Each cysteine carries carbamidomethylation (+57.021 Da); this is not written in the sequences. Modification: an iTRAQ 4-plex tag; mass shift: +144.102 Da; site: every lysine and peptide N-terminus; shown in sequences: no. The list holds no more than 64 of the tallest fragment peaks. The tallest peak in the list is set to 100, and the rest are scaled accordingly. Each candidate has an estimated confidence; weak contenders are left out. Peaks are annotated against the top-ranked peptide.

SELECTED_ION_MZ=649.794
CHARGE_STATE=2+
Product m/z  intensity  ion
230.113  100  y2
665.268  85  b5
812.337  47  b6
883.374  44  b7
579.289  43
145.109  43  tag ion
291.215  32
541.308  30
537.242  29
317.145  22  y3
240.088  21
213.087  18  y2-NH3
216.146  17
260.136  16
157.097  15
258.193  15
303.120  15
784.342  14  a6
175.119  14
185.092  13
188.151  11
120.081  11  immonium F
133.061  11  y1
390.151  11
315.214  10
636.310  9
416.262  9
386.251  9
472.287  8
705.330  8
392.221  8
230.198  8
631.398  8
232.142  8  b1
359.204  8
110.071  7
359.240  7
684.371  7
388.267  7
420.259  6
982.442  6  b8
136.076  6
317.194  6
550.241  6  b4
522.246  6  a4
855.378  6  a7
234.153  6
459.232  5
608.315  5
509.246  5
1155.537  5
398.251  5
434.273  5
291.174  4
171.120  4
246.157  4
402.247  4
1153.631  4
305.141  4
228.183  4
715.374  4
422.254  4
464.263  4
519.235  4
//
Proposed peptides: {"STGCDFAVSPN": "very strong"}
Chemical formula: C51[13C]3H83N14[15N]O20S
Theoretical neutral mass: 1297.5731 Da
Matched intensity: 46%
Bond coverage: 8 of 10
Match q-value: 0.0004
Source protein: Succinyl-CoA:3-ketoacid coenzyme A transferase 1, mitochondrial (Oxct1, Q9D0K2)
Residues: 501-511
Precursor neutral mass: 1297.573 Da
Residues the ladder does not order: T2-C4

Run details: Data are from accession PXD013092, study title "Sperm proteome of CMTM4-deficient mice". Taxon: Mus musculus. The sample: material: sperm; itraq mix: Cmtm4 knockout and wild type. Enzymatic digestion was performed using trypsin. The data come from Q Exactive.